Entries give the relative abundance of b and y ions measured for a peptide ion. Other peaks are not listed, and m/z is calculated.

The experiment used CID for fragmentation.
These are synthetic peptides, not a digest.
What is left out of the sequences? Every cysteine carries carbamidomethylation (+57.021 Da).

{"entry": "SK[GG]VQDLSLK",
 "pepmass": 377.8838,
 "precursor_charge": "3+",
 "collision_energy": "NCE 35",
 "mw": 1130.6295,
 "x": [147.113,165.592,215.126,230.660,260.197,279.156,288.174,330.177,336.669,347.229,352.203,393.211,401.737,429.246,436.727,460.313,493.269,522.806,557.304,575.340,672.331,703.398,785.415,802.467],
 "y": [600,500,800,800,700,2400,500,4599,2900,9999,3200,5297,6201,2800,600,3200,300,300,1000,8700,1999,1700,400,200],
 "label": ["y_1","b_2^2","b_3^2","y_4^2","y_2","b_4^2","y_5^2","b_2","b_5^2","y_3","y_6^2","b_6^2","y_7^2","b_3","b_7^2","y_4","b_8^2","y_8^2","b_4","y_5","b_5","y_6","b_6","y_7"]}

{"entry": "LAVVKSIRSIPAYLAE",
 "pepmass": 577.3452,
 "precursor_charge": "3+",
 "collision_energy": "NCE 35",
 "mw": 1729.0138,
 "x": [219.098,332.182,495.245,534.350,618.395,663.335,699.927,756.469,773.454,791.988],
 "y": [1111,317,159,952,317,317,2539,7778,476,9999],
 "label": ["y_2","y_3","y_4","b_10^2","b_12^2","y_6","b_13^2","b_14^2","y_14^2","b_15^2"]}

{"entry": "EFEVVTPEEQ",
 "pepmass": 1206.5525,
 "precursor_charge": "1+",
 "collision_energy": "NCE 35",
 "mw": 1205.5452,
 "x": [502.214,505.229,603.262,604.298,702.330,705.345,801.399,802.398,930.441,931.441,1060.483,1077.510],
 "y": [9999,200,5097,900,1800,2300,800,100,500,700,6298,100],
 "label": ["y_4","b_4","y_5","b_5","y_6","b_6","y_7","b_7","y_8","b_8","b_9","y_9"]}

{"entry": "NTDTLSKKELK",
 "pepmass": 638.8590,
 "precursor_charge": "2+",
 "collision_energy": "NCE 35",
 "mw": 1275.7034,
 "x": [260.197,380.695,389.239,423.276,432.173,444.743,473.800,509.264,517.334,531.314,545.257,565.806,581.838,632.289,645.429,732.461,760.384,845.545,888.479,1017.521,1130.605],
 "y": [6000,1400,3200,300,100,200,100,400,1300,100,200,800,300,1600,600,500,9999,100,8500,6098,2400],
 "label": ["y_2","b_7^2","y_3","y_7^2","b_4","b_8^2","y_8^2","b_9^2","y_4","y_9^2","b_5","b_10^2","y_10^2","b_6","y_5","y_6","b_7","y_7","b_8","b_9","b_10"]}

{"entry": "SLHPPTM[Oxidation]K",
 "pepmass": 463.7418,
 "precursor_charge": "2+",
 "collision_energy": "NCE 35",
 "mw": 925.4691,
 "x": [147.113,201.123,218.121,294.148,295.154,317.171,338.182,363.684,390.689,395.196,420.226,435.235,492.249,532.288,589.301,633.336,726.360,780.371],
 "y": [300,300,100,300,600,200,4299,8300,400,400,1100,900,600,400,9999,300,700,600],
 "label": ["y_1","b_2","b_4^2","y_2","y_5^2","b_6^2","b_3","y_6^2","b_7^2","y_3","y_7^2","b_4","y_4","b_5","y_5","b_6","y_6","b_7"]}

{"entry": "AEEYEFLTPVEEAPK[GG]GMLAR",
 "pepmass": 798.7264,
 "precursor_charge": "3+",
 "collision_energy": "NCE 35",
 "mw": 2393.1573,
 "x": [246.156,330.130,359.240,395.224,443.750,479.269,490.281,493.193,543.790,547.302,608.311,622.235,657.845,706.372,756.896,769.304,789.440,813.438,882.388,886.493,924.439,951.493,952.949,957.530,983.436,1018.469,1033.025,1075.012,1080.488,1086.572,1097.546,1110.530,1162.067,1179.557,1215.615,1308.599,1314.683,1411.736,1437.642,1508.679],
 "y": [100,1600,600,200,5297,1500,300,900,400,1700,1600,2600,500,8100,9999,3300,1800,2300,3601,6601,400,8998,3701,1200,2099,400,7099,400,400,500,5000,700,200,300,400,200,100,500,100,200],
 "label": ["y_2","b_3","y_3","y_6^2","y_7^2","y_8^2","y_4","b_4","y_9^2","y_5","y_10^2","b_5","y_11^2","y_12^2","y_13^2","b_6","y_6","y_14^2","b_7","y_7","b_15^2","y_16^2","b_16^2","y_8","b_8","b_17^2","y_17^2","b_18^2","b_9","y_9","y_18^2","b_19^2","y_19^2","b_10","y_10","b_11","y_11","y_12","b_12","b_13"]}

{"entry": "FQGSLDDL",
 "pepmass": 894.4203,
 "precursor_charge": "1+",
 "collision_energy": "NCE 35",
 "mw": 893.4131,
 "x": [276.134,333.156,362.156,420.188,475.240,533.272,562.272,619.293,648.299,747.352,763.326],
 "y": [600,600,200,800,800,1400,800,6601,6801,1000,9999],
 "label": ["b_2","b_3","y_3","b_4","y_4","b_5","y_5","y_6","b_6","y_7","b_7"]}

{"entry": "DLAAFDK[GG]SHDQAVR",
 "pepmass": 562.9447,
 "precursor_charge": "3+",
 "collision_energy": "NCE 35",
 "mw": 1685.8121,
 "x": [229.118,300.155,371.193,406.704,473.283,518.261,527.773,585.286,658.821,694.339,729.858],
 "y": [1100,900,500,200,200,200,500,1100,5200,3100,9999],
 "label": ["b_2","b_3","b_4","y_7^2","y_4","b_5","y_8^2","y_9^2","y_10^2","y_11^2","y_12^2"]}